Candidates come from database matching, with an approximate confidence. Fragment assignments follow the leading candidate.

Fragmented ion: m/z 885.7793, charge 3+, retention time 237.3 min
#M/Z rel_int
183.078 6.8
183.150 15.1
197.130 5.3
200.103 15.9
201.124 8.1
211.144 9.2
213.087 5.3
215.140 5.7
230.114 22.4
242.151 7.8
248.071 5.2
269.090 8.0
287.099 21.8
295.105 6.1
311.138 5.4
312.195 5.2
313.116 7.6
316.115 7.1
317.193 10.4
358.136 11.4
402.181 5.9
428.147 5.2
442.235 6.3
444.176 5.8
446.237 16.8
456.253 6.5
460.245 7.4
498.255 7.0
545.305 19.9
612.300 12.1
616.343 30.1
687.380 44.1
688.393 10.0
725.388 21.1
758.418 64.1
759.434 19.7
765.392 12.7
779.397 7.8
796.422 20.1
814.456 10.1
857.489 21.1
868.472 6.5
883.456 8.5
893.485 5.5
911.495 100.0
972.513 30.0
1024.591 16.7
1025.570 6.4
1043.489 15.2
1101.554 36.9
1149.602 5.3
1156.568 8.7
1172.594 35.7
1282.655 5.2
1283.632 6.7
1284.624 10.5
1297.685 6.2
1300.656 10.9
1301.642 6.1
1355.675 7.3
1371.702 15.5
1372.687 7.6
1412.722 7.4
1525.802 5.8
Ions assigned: 317.193 = y3 +AAR, 446.237 = y4 +E, 545.305 = y5 +V, 616.343 = y6 +A, 687.380 = y7 +A, 758.418 = y8 +A, 857.489 = y9 +V, 972.513 = y10 +D, 1101.554 = y11 +E, 1172.594 = y12 +A, 1300.656 = y13 +Q, 1371.702 = y14 +A, 211.144 = b2 +PI, 312.195 = b3 +T, 498.255 = b5 +GE, 612.300 = b6 +N, 725.388 = b7 +L, 796.422 = b8 +A, 883.456 = b9 +S, 1043.489 = b10 +C(+57.02), 1156.568 = b11 +L, 1284.624 = b12 +Q, 1355.675 = b13 +A, 1282.655 = y13-18, 1283.632 = y13-17, 779.397 = b8-17, 183.150 = a2, 197.130 = internal-IT-18, 200.103 = internal-QA, 215.140 = internal-IT, 242.151 = internal-LQ, 248.071 = internal-SC(+57.02), 316.115 = internal-AED, 402.181 = internal-C(+57.02)LQ, 444.176 = internal-QAED
Suggested sequence: PITGENLASC(+57.02)LQAQAEDVAAAVEAAR
Confidence in the match: 0.90
Could also be: none
PTMs: carbamidomethylation on C10
Chemical formula: C110H183N33O41S
Share of listed intensity explained: 61%
Source protein: Aldehyde dehydrogenase family 16 member A1 (ALDH16A1, Q8IZ83)
Position in protein: 62-87
Observed mass: 2654.316 Da

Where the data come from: Sample: Homo sapiens. The sample: material: cell line; strain: JHOS2. The experiment used HCD for fragmentation.